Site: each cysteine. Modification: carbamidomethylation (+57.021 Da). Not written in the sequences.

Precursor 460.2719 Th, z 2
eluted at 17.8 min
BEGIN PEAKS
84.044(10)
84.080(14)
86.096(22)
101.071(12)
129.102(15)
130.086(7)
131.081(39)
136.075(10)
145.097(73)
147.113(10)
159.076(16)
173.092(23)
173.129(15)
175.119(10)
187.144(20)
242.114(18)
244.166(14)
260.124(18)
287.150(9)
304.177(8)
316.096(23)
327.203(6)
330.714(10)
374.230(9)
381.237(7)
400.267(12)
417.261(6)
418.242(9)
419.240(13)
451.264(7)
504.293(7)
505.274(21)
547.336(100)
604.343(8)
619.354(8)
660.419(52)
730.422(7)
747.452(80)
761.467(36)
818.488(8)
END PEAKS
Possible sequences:
  TASIFRPK | 0.95
Calculated monoisotopic mass: 918.5287 Da
Precursor mass error: +0.6 ppm
Explained intensity: 72%
Backbone bonds with an ion: 7 of 7
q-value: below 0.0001
Observed mass: 918.529 Da
Ions assigned:
BEGIN PEAKS
84.044(10) [?]
84.080(14) [imm K-NH3]
86.096(22) [imm L/I]
101.071(12) [?]
129.102(15) [y1-H2O+]
130.086(7) [y1-NH3+]
131.081(39) [internal-AS-CO]
136.075(10) [?]
145.097(73) [a2+]
147.113(10) [y1+]
159.076(16) [internal-AS]
173.092(23) [b2+]
173.129(15) [?]
175.119(10) [?]
187.144(20) [?]
242.114(18) [b3-H2O+]
244.166(14) [y2+]
260.124(18) [b3+]
287.150(9) [?]
304.177(8) [internal-FR]
316.096(23) [?]
327.203(6) [?]
330.714(10) [y5++]
374.230(9) [y6++]
381.237(7) [?]
400.267(12) [y3+]
417.261(6) [internal-IFR]
418.242(9) [?]
419.240(13) [?]
451.264(7) [precursor-H2O++]
504.293(7) [internal-SIFR]
505.274(21) [?]
547.336(100) [y4+]
604.343(8) [?]
619.354(8) [?]
660.419(52) [y5+]
730.422(7) [y6-NH3+]
747.452(80) [y6+]
761.467(36) [?]
818.488(8) [y7+]
END PEAKS

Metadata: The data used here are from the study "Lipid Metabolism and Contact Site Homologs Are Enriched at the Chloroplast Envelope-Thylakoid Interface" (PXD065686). The sample was sourced from Lathyrus oleraceus. The protease used was trypsin. MS used: Orbitrap Eclipse.